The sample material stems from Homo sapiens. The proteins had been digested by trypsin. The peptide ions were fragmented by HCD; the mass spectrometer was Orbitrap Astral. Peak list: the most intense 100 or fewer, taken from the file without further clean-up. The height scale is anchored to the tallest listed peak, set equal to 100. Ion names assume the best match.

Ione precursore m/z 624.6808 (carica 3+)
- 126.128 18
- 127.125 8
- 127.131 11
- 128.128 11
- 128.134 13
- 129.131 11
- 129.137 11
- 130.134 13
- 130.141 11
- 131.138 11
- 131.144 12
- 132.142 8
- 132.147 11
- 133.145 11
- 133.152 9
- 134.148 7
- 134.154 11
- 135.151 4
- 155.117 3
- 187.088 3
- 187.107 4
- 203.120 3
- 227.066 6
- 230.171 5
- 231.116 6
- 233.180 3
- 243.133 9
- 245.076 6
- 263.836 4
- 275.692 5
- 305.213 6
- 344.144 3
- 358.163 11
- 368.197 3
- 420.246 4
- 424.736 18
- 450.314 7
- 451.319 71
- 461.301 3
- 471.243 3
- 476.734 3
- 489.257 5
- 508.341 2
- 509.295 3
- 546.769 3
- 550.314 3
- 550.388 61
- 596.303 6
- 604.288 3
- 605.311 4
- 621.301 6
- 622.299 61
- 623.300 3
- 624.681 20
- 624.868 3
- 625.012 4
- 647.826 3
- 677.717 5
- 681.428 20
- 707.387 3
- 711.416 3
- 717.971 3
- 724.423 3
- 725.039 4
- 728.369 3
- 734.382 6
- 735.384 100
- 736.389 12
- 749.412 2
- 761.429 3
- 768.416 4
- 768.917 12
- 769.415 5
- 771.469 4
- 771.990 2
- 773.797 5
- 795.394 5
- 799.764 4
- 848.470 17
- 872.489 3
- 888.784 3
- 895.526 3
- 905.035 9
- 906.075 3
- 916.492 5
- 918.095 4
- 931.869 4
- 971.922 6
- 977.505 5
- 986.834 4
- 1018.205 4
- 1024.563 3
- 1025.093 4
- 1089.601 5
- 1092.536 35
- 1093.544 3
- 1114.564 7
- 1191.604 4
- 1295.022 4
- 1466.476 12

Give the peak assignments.
y1 451.32
y2 550.39
y3 681.43
y5 895.53
y6 1024.56
b1 420.25
b3 622.30
b4 735.38
b5 848.47
b6 977.51
b7 1092.54
b8 1191.60
b2-H2O 489.26
b3-H2O 604.29
a4 707.39
parent^3+ 624.68
int(VM-CO) 203.12
int(ED-H2O) 227.07
int(VM) 231.12
int(IE) 243.13
int(ED) 245.08
int(EDV) 344.14
int(IED) 358.16
int(DIIE) 471.24
cleaved tag 305.21
reporter ion 126.13
reporter ion 127.13
reporter ion 127.13
reporter ion 128.13
reporter ion 128.13
reporter ion 129.13
reporter ion 129.14
reporter ion 130.13
reporter ion 130.14
reporter ion 131.14
reporter ion 131.14
reporter ion 132.14
reporter ion 132.15
reporter ion 133.15
reporter ion 133.15
reporter ion 134.15
reporter ion 134.15
reporter ion 135.15
b3 M+1 623.30
parent^3+ M+1 625.01
b4 M+1 736.39
b7 M+1 1093.54

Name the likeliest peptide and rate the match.
1) (+304.21)-DSDIIEDVMVK(+304.21) (confidence 99%)

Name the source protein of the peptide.
Endonuclease domain-containing 1 protein (ENDOD1, O94919), residues 242 to 252.